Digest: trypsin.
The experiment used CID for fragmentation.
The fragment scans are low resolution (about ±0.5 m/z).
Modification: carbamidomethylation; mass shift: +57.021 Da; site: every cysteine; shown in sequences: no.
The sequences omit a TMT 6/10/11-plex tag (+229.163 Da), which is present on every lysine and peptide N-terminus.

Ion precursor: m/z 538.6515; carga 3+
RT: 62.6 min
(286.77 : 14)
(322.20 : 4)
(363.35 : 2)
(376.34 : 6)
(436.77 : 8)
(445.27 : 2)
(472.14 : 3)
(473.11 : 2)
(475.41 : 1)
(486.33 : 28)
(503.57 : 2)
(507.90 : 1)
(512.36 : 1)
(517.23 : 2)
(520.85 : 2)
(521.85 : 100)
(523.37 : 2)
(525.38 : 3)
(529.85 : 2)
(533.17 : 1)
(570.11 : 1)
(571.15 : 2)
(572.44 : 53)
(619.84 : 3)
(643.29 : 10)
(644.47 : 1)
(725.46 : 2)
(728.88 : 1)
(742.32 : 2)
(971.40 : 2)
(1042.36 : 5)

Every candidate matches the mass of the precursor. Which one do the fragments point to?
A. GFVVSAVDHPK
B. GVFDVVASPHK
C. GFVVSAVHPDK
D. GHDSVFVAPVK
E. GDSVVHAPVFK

D, peptide GHDSVFVAPVK. Matched b and y ions by option: 8 for A, 4 for B, 6 for C, 17 for D and 4 for E.

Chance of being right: 99%
Annotated peaks:
286.77,y3²⁺
322.20,y4²⁺
376.34,y1
486.33,b7²⁺
521.85,b8²⁺
572.44,y3
619.84,b10²⁺
643.29,y4
644.47,y4 13C
971.40,b7
1042.36,b8